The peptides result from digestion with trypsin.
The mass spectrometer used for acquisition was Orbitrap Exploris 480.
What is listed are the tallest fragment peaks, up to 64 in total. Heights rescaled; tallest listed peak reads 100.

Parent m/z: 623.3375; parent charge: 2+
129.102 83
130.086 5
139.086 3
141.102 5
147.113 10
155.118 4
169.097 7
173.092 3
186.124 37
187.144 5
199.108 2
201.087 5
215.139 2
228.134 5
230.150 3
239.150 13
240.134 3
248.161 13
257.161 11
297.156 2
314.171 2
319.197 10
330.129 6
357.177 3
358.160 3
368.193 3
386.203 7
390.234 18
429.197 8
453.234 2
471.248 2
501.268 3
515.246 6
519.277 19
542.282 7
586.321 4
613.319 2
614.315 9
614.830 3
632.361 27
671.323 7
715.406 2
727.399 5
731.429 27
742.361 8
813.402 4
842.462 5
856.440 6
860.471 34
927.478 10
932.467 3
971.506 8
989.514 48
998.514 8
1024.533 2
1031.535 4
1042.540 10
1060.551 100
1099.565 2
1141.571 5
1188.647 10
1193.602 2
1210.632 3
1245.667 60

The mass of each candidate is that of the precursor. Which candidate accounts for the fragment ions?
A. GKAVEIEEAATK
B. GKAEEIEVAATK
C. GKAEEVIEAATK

The answer is C.

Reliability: 0.99
Fragment ions: y1+ at 147.113; y2+ at 248.161; y3+ at 319.197; y4+ at 390.234; y5+ at 519.277; y6+ at 632.361; y7+ at 731.429; y8+ at 860.471; y9+ at 989.514; y10+ at 1060.551; y11+ at 1188.647; b2+ at 186.124; b3+ at 257.161; b4+ at 386.203; b5+ at 515.246; b6+ at 614.315; b7+ at 727.399; b8+ at 856.440; b9+ at 927.478; b10+ at 998.514; b11+ at 1099.565; y1-H2O+ at 129.102; y1-NH3+ at 130.086; y2-H2O+ at 230.150; y5-H2O+ at 501.268; y8-H2O+ at 842.462; y9-H2O+ at 971.506; y10-H2O+ at 1042.540; b2-NH3+ at 169.097; b3-H2O+ at 239.150; b3-NH3+ at 240.134; b4-H2O+ at 368.193; a6+ at 586.321; precursor-NH3++ at 614.830; precursor+ at 1245.667; int(AT) at 173.092; int(AE) at 201.087; int(IEA) at 314.171; int(AEE) at 330.129; int(EEV) at 358.160; int(AEEV) at 429.197; int(EEVI) at 471.248